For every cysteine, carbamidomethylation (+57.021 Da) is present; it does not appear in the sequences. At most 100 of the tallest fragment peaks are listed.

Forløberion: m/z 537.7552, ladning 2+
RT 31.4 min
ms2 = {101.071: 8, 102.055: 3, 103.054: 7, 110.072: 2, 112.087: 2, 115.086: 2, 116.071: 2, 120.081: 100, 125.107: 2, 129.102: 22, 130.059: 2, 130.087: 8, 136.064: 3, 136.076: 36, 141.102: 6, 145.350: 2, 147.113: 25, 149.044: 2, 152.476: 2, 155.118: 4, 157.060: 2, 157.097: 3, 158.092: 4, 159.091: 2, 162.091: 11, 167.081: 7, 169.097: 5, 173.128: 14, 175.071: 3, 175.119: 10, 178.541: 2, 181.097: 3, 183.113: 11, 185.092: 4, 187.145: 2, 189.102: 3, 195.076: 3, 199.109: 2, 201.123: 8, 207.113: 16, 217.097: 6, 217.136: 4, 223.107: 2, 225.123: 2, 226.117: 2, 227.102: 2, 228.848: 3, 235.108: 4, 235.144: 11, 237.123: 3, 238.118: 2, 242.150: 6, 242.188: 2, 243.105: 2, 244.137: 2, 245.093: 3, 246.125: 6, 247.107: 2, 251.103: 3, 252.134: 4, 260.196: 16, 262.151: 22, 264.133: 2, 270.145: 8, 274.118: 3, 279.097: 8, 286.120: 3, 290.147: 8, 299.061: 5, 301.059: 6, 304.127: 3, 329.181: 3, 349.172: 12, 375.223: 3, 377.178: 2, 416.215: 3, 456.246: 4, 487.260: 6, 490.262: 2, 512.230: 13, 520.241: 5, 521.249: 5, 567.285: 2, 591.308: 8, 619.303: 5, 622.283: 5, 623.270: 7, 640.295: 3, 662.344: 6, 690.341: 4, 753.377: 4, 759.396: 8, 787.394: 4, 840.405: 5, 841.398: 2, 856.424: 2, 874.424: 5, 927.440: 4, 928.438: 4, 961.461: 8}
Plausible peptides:
  FSSLQYSDK	strong
PTMs: none; Chemical formula: C48H71N11O17; Mass error: -6.6 ppm; Share of listed intensity explained: 45%; Backbone bonds with an ion: 7 of 8; Protein match: UDP-glucose:glycoprotein glucosyltransferase (Uggt, Q09332); Residues: 897-905; Observed mass: 1073.496 Da; Order not shown by the fragments: S7-D8
Ion assignments: {"imm Q": 101.071, "imm F": 120.081, "y1-H2O+": 129.102, "y1-NH3+": 130.087, "imm Y": 136.076, "y1+": 147.113, "a2+": 207.113, "b2-H2O+": 217.097, "b2+": 235.108, "b3-H2O+": 304.127, "internal SLQ": 329.181, "y3+": 349.172, "internal SSLQ": 416.215, "y4+": 512.230, "y5-H2O+": 622.283, "y5-NH3+": 623.270, "y5+": 640.295, "y6+": 753.377, "y7+": 840.405, "y8+": 927.440, "y8+ 13C": 928.438}

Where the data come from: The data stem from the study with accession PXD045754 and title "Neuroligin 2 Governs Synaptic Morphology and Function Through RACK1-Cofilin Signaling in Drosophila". Sample organism: Drosophila melanogaster. Recorded for this sample: extract: affinity pull-down. Protease: trypsin. MS/MS on Q Exactive, fragmentation by HCD.